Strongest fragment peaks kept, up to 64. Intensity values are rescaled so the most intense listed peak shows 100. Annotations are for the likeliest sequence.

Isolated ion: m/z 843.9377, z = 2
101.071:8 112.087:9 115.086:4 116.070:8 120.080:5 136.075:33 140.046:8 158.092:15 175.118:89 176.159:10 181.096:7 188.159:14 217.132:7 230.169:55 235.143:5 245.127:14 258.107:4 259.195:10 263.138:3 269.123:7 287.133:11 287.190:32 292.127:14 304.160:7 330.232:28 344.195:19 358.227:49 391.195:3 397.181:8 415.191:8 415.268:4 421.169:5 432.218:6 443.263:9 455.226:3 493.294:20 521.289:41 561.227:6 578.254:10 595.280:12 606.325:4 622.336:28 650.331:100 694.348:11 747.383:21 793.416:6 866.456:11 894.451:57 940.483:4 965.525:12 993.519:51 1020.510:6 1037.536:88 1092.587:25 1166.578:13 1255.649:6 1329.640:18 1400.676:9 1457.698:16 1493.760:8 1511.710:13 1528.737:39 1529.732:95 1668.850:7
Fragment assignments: 175.12 y1; 304.16 y2; 432.22 y3; 595.28 y4; 694.35 y5; 793.42 y6; 940.48 y7; 1037.54 y8; 1166.58 y9; 1329.64 y10; 1400.68 y11; 287.19 b1; 358.23 b2; 521.29 b3; 650.33 b4; 747.38 b5; 894.45 b6; 993.52 b7; 1092.59 b8; 1255.65 b9; 158.09 y1-NH3; 287.13 y2-NH3; 415.19 y3-NH3; 578.25 y4-NH3; 1020.51 y8-NH3; 259.20 a1; 330.23 a2; 493.29 a3; 622.34 a4; 866.46 a6; 965.53 a7; 217.13 PF-CO internal; 235.14 VY-CO internal; 245.13 PF internal; 258.11 QE internal; 263.14 VY internal; 292.13 YQ internal; 344.20 PFV internal; 391.20 VYQ internal; 421.17 YQE internal; 443.26 PFVV internal; 606.33 PFVVY internal; 101.07 Imm-Q; 112.09 Imm-R-NH3; 120.08 Imm-F; 136.08 Imm-Y; 230.17 whole tag
Match: (+229.16)-GAYEPFVVYQER
Confidence: secure, 99%
Modified residues: a TMT 6/10/11-plex tag on the N-terminus | Share of listed intensity explained: 80% | Cleavages seen: 11 of 11 | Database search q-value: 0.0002 | Measured neutral mass: 1685.861 Da

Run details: Sampled organism(s): Nematostella vectensis. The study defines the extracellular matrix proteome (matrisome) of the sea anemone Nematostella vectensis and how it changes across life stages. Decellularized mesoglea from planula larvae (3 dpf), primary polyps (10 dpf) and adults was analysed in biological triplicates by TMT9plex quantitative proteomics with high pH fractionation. Recorded for this sample: material: decellularized mesoglea (extracellular matrix). Proteolysis: trypsin. The data come from Q Exactive.